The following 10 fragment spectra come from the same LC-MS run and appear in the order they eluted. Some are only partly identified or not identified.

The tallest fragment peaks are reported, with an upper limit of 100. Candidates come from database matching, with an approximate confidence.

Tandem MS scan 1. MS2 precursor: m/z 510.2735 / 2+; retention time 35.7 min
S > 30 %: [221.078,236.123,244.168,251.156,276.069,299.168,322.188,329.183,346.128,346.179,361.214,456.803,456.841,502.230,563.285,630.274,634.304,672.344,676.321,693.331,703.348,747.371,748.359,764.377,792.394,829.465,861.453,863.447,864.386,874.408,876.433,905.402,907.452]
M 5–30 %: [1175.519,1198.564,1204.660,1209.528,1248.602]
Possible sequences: none found

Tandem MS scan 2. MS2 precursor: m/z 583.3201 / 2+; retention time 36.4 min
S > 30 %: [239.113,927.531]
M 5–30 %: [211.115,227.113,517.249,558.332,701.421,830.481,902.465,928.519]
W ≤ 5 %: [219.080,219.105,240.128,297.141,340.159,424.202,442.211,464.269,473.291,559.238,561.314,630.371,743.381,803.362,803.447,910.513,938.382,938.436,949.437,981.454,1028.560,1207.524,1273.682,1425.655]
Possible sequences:
- THPEGLGLSVR, probability 0.65
Peak assignments: 239.113: b2, 464.269: y9(2+), 701.421: y7, 830.481: y8, 910.513: y9-NH3, 927.531: y9

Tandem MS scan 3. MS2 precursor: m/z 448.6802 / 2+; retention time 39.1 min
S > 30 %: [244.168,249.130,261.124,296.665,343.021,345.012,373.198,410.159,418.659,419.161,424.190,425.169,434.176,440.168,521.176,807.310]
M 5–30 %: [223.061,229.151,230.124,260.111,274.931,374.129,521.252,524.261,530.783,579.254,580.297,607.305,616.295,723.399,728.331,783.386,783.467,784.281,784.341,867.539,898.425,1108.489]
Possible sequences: not identified

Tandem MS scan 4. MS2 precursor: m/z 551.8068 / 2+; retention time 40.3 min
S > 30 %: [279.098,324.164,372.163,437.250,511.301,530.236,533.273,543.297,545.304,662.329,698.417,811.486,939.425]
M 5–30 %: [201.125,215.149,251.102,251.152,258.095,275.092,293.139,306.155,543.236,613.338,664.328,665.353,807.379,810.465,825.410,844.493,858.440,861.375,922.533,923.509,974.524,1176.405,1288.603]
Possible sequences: none found

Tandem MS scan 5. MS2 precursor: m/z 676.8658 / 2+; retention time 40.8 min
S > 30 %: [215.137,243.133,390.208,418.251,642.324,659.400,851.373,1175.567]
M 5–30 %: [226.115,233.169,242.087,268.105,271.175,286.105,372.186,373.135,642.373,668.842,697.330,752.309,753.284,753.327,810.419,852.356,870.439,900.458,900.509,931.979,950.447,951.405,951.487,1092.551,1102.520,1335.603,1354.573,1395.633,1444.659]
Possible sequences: no confident match

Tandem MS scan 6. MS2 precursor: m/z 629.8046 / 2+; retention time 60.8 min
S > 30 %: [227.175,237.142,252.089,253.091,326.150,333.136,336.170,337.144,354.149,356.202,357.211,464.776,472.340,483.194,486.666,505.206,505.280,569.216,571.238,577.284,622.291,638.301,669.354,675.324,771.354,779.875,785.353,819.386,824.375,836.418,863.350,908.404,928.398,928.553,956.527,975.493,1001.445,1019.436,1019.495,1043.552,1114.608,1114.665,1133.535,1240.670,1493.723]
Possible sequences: unassigned

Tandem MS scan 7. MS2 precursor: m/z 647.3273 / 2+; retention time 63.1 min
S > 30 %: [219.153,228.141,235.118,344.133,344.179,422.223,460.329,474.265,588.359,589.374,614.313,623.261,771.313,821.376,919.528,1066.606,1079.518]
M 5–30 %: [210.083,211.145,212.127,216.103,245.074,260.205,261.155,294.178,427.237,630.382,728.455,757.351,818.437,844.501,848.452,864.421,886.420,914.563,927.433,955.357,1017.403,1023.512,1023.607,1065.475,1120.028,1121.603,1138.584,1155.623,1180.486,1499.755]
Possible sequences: unidentified

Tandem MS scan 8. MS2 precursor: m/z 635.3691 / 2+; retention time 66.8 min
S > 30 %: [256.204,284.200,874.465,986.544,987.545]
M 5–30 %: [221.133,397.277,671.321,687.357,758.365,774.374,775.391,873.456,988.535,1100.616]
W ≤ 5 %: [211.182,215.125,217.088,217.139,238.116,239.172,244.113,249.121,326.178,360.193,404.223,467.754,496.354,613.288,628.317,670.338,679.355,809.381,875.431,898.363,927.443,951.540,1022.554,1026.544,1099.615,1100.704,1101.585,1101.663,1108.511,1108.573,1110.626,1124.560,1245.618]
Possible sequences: no reliable match

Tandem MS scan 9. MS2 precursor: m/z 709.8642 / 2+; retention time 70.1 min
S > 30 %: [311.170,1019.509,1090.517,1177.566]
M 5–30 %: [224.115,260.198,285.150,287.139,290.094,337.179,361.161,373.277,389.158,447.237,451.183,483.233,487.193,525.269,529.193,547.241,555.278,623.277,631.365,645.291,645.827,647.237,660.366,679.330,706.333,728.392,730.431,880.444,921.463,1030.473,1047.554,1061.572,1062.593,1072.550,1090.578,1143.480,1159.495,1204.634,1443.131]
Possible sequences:
- AGLSAC(cam)EVEELLK, probability 0.98
PTMs: carbamidomethylation on C6
Intensity explained: 32%
Peak assignments: 260.198: y2, 311.170: b4-H2O, 373.277: y3, 631.365: y5, 645.827: y11(2+), 730.431: y6, 1019.509: y8, 1072.550: y9-H2O, 1177.566: y10

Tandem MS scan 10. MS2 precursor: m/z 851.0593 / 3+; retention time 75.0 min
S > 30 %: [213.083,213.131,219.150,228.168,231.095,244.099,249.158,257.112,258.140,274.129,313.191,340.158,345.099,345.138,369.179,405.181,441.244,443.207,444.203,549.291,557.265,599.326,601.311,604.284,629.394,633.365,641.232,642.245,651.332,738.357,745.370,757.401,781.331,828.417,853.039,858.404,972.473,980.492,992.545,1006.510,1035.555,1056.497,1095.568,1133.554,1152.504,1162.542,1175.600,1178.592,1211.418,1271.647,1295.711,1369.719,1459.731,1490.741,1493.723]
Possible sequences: no peptide assigned

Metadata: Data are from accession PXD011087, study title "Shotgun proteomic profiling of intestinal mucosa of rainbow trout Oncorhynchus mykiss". Source organism: Oncorhynchus mykiss. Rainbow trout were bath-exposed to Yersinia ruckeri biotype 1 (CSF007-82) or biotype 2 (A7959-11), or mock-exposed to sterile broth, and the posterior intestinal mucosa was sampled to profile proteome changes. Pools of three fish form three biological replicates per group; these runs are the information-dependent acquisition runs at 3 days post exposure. Sample details: material: posterior intestinal mucosa; treatment: Yersinia ruckeri biotype 1 (CSF007-82) bath exposure; time: 3 days post exposure; extract: FASP tryptic digest. Protease used: trypsin. What were the spectra measured on? TripleTOF 5600.